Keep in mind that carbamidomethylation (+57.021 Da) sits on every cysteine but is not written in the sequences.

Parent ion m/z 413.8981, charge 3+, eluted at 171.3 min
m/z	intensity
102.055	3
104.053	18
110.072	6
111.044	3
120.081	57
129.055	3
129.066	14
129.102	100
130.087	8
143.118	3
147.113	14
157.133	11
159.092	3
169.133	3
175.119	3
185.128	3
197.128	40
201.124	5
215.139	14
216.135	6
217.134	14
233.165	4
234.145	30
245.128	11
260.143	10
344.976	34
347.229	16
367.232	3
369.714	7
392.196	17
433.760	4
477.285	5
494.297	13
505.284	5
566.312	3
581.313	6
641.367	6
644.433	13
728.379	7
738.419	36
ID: EIMKPFFISK
Chance of being right: 0.99
PTMs: none
Elemental formula: C60H94N12O14S
Calculated monoisotopic mass: 1238.6733 Da
Error: -0.7 ppm
Matched intensity: 72%
Cleavages seen: 7 of 9
Taxon: Homo sapiens
Observed mass: 1238.672 Da
Assigned peaks:
a1 102.055
M immonium 104.053
F immonium 120.081
y1-H2O 129.102
y1-NH3 130.087
y1 147.113
IS internal 201.124
a2 215.139
y2-H2O 216.135
PF-CO internal 217.134
y2 234.145
PF internal 245.128
MK internal 260.143
y3 347.229
y6++ 369.714
PFF internal 392.196
y7++ 433.760
y4 494.297
PFFI internal 505.284
b5-H2O 581.313
y5 641.367
b6-H2O 728.379
y6 738.419

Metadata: The sample material stems from Homo sapiens. Sample conditions: material: ejaculated spermatozoa. The protein sample was treated with trypsin for digestion. Fragmentation type: HCD.